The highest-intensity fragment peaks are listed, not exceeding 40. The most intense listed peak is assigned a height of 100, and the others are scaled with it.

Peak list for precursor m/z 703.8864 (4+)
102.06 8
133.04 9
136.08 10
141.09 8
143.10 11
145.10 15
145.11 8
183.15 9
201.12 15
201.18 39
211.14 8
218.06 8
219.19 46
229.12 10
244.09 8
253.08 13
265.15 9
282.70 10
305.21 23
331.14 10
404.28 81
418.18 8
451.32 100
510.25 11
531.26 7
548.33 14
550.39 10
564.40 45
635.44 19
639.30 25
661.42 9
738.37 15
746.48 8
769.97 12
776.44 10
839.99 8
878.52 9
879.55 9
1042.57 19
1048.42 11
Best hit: LSC[Carbamidomethyl]GLEGTDDLIK[iTRAQ8plex]DLDQALK[iTRAQ8plex] (strong, 90%)
Mods: carbamidomethylation on C3, an iTRAQ 8-plex tag on K13 and an iTRAQ 8-plex tag on K20
Monoisotopic mass: 2811.5149 Da
Bonds covered: 9 of 19
Source protein: cystathionine gamma-lyase (C7M84_006448, A0A423TEZ4)
Annotation: 102.06 imm(E); 133.04 imm(C(cam)); 201.12 b2; 282.70 y2 2+; 305.21 whole tag; 331.14 internal-C[Carbamidomethyl]GL; 418.18 b4; 451.32 y1; 531.26 b5; 564.40 y2; 635.44 y3; 661.42 internal-IK[iTRAQ8plex]D; 746.48 y4-NH3; 769.97 y8 2+; 776.44 internal-K[iTRAQ8plex]DLD; 878.52 y5; 1048.42 b10

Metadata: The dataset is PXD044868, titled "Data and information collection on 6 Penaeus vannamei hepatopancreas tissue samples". Organism(s): Penaeus vannamei. Sample conditions: material: hepatopancreas; treatment: white spot syndrome virus infection; time: 12 h post infection. The protease here was trypsin. The mass spectrometer was Q Exactive HF.